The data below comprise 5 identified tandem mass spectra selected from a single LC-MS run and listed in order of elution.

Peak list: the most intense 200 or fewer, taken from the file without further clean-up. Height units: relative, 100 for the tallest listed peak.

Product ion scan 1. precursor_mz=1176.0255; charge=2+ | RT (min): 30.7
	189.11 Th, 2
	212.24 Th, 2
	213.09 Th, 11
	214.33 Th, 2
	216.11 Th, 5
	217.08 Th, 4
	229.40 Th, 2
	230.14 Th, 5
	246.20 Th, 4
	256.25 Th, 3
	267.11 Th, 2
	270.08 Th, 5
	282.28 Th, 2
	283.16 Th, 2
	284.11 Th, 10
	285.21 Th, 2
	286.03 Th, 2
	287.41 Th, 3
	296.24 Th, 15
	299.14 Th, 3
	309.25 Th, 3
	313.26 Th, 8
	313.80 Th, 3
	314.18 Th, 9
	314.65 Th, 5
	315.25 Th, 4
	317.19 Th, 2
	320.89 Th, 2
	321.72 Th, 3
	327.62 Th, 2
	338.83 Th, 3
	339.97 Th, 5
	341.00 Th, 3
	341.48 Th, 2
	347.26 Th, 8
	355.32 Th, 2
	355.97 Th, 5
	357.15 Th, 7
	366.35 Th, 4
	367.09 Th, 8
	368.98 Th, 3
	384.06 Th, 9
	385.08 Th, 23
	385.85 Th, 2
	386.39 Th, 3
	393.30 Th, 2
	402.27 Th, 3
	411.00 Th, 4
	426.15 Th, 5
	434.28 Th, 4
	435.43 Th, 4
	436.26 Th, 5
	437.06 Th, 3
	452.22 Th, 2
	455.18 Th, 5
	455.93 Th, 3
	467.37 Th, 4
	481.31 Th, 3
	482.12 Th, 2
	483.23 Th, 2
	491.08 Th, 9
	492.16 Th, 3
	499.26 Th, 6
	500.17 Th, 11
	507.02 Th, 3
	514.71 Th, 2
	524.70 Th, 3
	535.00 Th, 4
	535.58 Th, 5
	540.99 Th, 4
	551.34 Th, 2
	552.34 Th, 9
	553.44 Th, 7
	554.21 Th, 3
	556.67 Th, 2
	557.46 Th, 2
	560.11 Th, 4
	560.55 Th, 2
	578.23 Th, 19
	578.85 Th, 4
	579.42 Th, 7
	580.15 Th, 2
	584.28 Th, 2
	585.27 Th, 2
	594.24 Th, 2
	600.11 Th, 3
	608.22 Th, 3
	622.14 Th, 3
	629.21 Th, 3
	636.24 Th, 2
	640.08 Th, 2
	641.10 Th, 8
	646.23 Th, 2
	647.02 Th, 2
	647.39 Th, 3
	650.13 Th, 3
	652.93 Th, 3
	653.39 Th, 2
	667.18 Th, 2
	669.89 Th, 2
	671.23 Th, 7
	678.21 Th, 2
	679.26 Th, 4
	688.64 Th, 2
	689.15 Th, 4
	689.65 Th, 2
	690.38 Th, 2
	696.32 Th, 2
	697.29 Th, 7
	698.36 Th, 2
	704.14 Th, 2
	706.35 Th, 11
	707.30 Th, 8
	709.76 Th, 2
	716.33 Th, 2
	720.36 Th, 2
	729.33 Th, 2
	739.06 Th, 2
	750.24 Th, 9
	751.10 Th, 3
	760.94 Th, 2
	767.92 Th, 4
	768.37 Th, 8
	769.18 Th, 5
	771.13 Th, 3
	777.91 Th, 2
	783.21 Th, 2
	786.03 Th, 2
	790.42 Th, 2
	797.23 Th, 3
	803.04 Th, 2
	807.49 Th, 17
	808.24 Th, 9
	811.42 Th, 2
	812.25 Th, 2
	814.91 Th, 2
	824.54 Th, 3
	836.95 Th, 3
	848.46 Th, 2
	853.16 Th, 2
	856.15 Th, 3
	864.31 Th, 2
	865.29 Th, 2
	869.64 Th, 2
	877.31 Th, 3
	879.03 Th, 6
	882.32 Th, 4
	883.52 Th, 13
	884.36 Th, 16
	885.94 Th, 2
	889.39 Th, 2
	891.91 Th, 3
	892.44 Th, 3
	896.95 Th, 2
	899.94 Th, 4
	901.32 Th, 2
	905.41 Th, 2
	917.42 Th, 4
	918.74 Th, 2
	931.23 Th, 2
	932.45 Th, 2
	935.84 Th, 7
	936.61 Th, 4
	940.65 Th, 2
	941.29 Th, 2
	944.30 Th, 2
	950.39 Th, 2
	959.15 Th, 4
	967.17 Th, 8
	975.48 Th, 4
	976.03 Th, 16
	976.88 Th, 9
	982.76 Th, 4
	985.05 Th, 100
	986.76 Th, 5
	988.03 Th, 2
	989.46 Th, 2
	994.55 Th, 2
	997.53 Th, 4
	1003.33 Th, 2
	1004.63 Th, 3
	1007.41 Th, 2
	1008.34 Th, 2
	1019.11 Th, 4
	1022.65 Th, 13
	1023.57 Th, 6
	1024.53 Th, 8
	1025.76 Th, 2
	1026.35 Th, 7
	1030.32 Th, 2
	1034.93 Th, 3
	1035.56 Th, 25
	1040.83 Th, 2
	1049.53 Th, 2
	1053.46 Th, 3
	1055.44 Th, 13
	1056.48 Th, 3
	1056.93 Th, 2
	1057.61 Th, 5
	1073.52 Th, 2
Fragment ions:
246.20	y2
267.11	b3-NH3
284.11	b3
347.26	y3
367.09	b4-H2O
385.08	b4
434.28	y4
491.08	y5
492.16	y5 iso1
578.23	y6
679.26	b8-H2O
697.29	b8
698.36	b8 iso1
706.35	y7
750.24	b9-H2O
751.10	b9-H2O iso1
768.37	b9
769.18	b9 iso1
807.49	y8
882.32	b10
1022.65	y10
1023.57	y10 iso1
Sequence: APN[Deamidated]TPASGANGDGSMSQTQSGSTVK (confidence 95%)
Mods: deamidation on N3 | Bonds covered: 13 of 24 | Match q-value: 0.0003 | From protein: Protease 1 (P15636) | Observed mass: 2350.036 Da

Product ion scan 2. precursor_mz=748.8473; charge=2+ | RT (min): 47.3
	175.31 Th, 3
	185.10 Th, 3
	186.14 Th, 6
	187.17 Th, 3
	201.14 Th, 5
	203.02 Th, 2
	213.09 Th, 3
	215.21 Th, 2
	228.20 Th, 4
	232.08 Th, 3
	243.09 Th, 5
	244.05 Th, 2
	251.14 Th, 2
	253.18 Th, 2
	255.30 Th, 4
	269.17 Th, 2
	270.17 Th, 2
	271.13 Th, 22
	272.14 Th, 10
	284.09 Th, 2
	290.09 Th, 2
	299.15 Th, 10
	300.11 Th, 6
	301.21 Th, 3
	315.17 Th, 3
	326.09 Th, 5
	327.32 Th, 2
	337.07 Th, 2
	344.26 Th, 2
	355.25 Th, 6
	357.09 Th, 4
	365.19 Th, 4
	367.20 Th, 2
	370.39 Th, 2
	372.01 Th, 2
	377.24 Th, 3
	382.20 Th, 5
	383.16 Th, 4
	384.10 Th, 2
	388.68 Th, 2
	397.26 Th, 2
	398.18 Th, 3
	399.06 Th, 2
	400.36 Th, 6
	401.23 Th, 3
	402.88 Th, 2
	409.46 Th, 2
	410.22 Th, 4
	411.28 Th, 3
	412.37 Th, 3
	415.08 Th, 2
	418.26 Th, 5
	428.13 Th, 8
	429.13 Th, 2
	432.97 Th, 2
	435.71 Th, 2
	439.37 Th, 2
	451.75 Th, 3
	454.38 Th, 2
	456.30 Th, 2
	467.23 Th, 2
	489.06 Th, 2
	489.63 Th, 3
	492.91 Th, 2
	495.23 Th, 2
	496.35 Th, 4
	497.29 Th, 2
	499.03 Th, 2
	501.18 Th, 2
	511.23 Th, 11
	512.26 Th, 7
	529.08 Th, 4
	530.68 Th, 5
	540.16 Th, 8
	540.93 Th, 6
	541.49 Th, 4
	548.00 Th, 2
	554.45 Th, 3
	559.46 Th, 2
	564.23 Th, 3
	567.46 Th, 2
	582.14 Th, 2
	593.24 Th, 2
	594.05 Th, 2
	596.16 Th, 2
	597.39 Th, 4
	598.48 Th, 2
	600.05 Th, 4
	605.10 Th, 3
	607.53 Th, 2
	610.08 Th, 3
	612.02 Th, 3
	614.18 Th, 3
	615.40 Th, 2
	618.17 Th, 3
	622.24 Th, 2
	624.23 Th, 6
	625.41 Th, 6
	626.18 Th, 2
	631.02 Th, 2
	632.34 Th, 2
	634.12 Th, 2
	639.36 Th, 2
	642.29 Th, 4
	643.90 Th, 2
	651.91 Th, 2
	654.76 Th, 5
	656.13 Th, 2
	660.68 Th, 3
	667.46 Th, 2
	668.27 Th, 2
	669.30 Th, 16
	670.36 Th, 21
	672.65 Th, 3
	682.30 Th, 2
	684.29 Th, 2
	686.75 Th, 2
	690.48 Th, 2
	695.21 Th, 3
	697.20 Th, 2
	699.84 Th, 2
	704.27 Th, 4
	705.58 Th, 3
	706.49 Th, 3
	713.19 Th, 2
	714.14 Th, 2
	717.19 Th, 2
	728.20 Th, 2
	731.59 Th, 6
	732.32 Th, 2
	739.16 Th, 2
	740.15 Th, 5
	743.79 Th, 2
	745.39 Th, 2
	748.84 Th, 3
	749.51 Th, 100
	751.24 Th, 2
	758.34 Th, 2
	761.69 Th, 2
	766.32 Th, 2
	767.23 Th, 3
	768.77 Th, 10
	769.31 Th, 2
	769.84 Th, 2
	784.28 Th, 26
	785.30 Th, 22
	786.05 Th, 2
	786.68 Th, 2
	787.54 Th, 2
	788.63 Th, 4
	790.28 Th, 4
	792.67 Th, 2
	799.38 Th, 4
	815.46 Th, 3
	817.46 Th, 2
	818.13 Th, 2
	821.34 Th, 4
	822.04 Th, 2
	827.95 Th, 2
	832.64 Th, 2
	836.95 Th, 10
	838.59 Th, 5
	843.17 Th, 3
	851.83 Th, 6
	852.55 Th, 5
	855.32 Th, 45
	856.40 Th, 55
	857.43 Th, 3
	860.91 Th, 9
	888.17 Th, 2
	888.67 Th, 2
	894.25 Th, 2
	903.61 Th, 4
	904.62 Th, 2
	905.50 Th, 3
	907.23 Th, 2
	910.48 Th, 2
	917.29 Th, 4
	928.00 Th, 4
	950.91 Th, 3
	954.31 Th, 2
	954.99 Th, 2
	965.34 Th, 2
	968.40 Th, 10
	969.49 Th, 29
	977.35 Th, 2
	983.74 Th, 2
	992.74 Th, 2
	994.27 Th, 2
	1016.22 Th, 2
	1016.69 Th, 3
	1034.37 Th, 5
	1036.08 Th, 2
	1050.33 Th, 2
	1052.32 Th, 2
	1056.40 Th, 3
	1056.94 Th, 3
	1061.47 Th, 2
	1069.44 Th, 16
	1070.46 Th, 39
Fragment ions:
186.14	b3
271.13	a4
290.09	y2
299.15	b4
377.24	y3
410.22	b5-H2O
511.23	b6-H2O
540.16	y4
624.23	b7-H2O
642.29	b7
669.30	y5
740.15	prec-H2O++
784.28	y6
855.32	y7
968.40	y8
1069.44	y9
Sequence: AGGIETIAN[Deamidated]EYSDR (confidence 98%)
Mods: deamidation on N9 | Bonds covered: 10 of 13 | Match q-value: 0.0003 | From protein: Heat shock 70 kDa protein 4 (Hspa4, Q61316) | Observed mass: 1495.680 Da

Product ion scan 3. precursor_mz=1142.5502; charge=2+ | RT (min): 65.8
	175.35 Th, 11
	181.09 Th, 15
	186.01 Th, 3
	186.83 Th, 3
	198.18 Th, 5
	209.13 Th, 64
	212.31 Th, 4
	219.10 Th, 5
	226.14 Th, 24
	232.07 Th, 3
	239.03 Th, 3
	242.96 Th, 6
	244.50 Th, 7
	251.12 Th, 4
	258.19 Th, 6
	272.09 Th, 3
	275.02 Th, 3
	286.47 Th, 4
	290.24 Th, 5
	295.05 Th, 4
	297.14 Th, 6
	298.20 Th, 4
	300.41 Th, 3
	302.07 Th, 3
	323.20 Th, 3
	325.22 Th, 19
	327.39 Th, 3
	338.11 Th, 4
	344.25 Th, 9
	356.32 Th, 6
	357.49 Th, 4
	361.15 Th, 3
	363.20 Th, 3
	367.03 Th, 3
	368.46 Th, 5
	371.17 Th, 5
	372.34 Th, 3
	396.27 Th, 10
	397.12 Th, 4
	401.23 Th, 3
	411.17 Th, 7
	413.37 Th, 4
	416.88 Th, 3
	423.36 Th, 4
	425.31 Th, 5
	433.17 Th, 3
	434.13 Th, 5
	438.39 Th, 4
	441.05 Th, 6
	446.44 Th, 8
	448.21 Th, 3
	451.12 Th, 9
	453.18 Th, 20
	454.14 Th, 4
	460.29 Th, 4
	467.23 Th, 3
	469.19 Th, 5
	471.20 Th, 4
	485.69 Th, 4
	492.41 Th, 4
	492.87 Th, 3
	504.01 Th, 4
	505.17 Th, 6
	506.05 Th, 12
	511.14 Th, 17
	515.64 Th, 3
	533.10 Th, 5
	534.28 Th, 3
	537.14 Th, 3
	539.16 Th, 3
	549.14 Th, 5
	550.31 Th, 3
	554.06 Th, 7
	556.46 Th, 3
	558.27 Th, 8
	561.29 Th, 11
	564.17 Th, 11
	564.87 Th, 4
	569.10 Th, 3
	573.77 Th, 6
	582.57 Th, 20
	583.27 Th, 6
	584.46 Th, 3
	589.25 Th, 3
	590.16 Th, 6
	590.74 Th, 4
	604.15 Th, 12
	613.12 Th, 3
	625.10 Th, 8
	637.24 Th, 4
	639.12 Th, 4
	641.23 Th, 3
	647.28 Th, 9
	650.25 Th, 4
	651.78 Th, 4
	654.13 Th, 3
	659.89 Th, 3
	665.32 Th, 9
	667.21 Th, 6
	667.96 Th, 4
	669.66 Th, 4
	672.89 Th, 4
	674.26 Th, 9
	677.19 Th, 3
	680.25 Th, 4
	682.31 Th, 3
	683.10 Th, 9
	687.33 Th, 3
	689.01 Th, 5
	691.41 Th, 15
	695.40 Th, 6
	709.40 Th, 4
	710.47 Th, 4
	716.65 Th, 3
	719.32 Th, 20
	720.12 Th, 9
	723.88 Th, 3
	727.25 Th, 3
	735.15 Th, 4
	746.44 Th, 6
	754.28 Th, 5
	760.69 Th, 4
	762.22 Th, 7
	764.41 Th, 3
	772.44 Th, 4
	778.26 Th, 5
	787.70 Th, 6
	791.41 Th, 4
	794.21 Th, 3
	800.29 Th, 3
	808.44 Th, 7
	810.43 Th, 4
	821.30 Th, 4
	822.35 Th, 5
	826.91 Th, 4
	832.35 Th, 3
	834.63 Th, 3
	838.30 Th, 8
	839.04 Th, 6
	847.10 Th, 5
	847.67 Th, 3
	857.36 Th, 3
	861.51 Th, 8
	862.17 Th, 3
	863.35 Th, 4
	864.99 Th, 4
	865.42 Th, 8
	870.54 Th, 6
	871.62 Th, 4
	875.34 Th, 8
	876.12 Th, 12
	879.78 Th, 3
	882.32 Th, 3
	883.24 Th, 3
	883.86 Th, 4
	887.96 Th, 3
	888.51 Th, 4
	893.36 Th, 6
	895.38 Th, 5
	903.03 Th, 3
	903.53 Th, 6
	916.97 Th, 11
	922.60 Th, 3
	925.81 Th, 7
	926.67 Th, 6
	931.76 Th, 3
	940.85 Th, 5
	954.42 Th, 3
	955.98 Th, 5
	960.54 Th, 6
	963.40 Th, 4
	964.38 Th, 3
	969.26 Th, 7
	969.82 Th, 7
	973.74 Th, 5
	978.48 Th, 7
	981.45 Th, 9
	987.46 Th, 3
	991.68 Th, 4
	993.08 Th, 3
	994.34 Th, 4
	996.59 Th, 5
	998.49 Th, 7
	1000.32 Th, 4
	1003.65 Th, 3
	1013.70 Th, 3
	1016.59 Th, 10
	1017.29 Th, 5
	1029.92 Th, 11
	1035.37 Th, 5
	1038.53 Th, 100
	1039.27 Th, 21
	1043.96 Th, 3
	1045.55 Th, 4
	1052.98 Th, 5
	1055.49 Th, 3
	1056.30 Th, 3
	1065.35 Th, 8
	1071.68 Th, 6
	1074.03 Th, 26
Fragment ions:
175.35	y1
181.09	a2
209.13	b2
290.24	y2
453.18	y3
454.14	y3 iso1
604.15	b6
674.26	y5-NH3
691.41	y5 or a7
719.32	b7
720.12	b7 iso1
838.30	y6
903.53	b9
1016.59	b10
1038.53	y18++
1074.03	y19++
Sequence: HAPQVADAILGNQMFTHYDR (confidence 99%)
Mods: none | Bonds covered: 10 of 19 | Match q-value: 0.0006 | Observed mass: 2283.086 Da

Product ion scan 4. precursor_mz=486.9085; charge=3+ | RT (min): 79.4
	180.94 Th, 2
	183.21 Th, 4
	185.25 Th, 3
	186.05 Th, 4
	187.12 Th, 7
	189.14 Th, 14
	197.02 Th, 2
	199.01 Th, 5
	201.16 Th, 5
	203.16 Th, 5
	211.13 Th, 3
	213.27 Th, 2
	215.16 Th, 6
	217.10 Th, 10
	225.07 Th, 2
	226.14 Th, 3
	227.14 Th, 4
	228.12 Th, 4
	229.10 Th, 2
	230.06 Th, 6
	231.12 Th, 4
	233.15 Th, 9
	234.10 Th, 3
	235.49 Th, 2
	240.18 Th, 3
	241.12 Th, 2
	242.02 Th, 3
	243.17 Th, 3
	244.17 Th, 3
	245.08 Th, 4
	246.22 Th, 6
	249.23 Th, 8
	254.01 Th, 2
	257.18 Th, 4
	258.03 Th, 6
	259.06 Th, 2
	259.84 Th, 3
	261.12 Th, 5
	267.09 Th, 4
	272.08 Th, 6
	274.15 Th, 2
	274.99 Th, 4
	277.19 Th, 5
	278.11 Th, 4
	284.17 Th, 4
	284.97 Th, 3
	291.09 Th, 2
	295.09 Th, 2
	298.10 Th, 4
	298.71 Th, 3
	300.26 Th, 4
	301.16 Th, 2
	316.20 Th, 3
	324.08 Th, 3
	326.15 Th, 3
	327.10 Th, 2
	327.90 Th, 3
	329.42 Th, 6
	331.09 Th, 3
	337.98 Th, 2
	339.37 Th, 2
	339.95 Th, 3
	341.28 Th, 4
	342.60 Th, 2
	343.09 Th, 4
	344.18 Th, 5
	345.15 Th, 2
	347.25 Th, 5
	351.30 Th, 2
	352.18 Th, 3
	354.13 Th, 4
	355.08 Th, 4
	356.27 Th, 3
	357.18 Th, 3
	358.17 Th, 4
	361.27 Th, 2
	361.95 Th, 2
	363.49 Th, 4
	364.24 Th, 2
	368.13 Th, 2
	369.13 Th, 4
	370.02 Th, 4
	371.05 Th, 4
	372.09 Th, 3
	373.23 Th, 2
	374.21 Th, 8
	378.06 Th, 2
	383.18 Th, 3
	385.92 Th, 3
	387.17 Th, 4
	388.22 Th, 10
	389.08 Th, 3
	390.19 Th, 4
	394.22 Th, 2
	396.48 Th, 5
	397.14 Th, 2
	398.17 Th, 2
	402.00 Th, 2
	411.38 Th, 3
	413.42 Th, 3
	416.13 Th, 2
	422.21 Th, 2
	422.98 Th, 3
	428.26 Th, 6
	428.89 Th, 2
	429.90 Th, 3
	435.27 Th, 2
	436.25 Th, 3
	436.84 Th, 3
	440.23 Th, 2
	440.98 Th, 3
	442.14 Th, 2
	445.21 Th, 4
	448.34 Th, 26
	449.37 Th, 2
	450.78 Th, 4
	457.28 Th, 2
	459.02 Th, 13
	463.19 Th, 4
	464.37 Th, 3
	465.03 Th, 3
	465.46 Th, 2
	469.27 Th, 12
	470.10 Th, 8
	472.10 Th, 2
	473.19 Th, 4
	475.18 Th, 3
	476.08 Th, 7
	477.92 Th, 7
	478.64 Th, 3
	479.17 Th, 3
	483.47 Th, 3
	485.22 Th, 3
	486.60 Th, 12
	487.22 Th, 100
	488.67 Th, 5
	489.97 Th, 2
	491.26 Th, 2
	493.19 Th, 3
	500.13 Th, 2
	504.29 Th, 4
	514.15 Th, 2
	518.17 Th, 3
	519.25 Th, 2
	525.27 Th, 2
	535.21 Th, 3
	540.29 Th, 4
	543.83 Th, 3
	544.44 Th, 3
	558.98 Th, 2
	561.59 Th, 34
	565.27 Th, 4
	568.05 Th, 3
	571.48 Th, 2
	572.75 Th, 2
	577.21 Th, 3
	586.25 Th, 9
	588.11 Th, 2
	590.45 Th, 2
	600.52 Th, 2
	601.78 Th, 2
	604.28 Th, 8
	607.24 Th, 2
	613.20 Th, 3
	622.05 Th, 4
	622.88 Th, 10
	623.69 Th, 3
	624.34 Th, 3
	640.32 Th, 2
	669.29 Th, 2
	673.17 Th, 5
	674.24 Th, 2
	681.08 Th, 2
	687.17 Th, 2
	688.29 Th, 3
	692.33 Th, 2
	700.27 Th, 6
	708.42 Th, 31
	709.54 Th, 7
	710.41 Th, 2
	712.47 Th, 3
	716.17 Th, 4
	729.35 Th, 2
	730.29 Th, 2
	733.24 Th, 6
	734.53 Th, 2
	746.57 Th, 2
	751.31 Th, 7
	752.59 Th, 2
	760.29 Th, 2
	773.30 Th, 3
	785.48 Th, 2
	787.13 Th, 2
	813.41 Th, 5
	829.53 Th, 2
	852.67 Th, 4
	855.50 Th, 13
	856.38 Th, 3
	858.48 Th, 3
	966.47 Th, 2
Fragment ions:
189.14	a2
217.10	b2
246.22	y2
347.25	y3
428.26	y7++
448.34	y4
449.37	y4 iso1
604.28	b6
622.05	y11++
708.42	y6
709.54	y6 iso1
751.31	b7
855.50	y7
856.38	y7 iso1
Sequence: DTN[Deamidated]GSQFFITTVK (confidence 90%); or DTNGSQ[Deamidated]FFITTVK (confidence 5%)
Mods: deamidation on N3 | Bonds covered: 6 of 12 | From protein: Peptidyl-prolyl cis-trans isomerase B (Ppib, P24369) | Observed mass: 1457.704 Da

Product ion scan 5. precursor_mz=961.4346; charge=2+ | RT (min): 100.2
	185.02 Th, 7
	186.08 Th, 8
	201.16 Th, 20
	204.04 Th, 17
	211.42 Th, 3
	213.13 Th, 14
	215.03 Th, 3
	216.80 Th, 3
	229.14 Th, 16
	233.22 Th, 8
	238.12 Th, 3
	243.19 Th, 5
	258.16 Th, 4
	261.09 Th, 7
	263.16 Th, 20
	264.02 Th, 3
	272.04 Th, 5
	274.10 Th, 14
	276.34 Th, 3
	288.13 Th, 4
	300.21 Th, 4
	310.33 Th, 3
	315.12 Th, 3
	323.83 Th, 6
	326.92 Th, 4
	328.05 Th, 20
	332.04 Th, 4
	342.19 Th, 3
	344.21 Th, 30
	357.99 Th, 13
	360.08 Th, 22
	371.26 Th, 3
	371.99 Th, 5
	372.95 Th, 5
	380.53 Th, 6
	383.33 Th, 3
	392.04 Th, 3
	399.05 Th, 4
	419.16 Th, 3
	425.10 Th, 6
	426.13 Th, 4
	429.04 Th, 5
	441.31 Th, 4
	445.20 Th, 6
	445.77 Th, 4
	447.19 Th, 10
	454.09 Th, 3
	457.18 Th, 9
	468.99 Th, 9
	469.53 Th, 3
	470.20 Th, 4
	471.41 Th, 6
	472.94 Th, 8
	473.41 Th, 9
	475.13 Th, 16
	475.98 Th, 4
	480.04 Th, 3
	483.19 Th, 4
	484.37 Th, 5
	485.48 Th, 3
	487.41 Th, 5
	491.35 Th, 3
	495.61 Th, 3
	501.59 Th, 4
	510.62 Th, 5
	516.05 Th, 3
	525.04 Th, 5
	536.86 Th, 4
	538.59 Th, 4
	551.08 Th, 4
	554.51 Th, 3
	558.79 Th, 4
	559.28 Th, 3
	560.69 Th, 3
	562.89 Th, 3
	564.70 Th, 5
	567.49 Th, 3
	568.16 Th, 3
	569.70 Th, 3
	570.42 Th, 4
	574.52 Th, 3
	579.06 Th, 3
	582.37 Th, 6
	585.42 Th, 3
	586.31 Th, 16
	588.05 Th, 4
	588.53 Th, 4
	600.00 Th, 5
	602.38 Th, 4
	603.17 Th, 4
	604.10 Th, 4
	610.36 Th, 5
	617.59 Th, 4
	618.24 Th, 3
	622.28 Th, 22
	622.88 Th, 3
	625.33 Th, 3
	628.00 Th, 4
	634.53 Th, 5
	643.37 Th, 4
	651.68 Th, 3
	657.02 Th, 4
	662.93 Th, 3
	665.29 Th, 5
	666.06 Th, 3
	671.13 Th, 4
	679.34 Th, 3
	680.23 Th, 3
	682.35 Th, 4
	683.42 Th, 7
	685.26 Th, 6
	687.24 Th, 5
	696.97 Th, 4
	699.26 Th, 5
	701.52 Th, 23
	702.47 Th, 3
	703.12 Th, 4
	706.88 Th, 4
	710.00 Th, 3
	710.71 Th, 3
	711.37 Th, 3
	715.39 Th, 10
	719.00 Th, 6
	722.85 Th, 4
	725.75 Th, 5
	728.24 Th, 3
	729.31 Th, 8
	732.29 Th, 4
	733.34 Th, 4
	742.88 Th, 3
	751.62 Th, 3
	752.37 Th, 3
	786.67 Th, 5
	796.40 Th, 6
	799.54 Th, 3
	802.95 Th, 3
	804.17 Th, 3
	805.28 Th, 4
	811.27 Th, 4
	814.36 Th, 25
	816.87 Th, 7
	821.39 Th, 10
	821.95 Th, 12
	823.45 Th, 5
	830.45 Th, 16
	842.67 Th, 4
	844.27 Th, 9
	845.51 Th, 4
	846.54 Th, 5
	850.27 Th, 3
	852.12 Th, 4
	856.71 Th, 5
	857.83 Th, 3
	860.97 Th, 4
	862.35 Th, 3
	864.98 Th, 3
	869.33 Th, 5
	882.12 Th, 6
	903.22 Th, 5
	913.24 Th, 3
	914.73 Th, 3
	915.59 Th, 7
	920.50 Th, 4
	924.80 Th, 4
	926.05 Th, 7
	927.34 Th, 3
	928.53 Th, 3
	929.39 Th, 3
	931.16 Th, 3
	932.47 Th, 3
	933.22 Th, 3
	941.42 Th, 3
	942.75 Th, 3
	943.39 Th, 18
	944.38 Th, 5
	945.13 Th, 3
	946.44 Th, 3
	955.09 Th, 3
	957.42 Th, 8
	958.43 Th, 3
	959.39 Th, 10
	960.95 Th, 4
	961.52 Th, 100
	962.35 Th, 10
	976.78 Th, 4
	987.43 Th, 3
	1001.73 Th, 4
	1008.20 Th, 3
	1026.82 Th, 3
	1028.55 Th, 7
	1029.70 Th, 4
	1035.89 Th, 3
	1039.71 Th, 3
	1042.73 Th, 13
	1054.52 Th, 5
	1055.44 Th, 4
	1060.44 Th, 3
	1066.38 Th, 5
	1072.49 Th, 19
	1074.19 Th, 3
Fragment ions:
201.16	a2
229.14	b2
263.16	y2
344.21	b3
457.18	b4
586.31	b5
622.28	y5
796.40	b7-H2O
814.36	b7
943.39	b8
944.38	b8 iso1
1054.52	b9-H2O
1072.49	b9
Sequence: DIDIEDLEELDPDFIM (confidence 99%)
Mods: none | Bonds covered: 9 of 15 | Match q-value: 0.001 | From protein: Eukaryotic translation initiation factor 3 subunit A (Eif3a, P23116) | Observed mass: 1920.855 Da

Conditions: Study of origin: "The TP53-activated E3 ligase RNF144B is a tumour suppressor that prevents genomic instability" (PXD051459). Sample source (organism): Mus musculus. The study asks which proteins the TP53 target E3 ubiquitin ligase RNF144B controls during suppression of transformation. Oncogene-expressing (E1A and HRas G12V) mouse embryonic fibroblasts carrying a control shRNA against Renilla luciferase or an shRNA against Rnf144b were compared by label-free steady-state proteomics in three biological replicates each. Conditions of this sample: material: oncogene-expressing (E1A, HRas G12V) mouse embryonic fibroblasts; genotype: control shRNA (Renilla); medium: DMEM with 10% FBS. Proteins were subjected to digestion with trypsin. Instrument used: Orbitrap Eclipse. Fragmentation used: HCD. Fragment masses are of low resolution, good to about 0.5 m/z.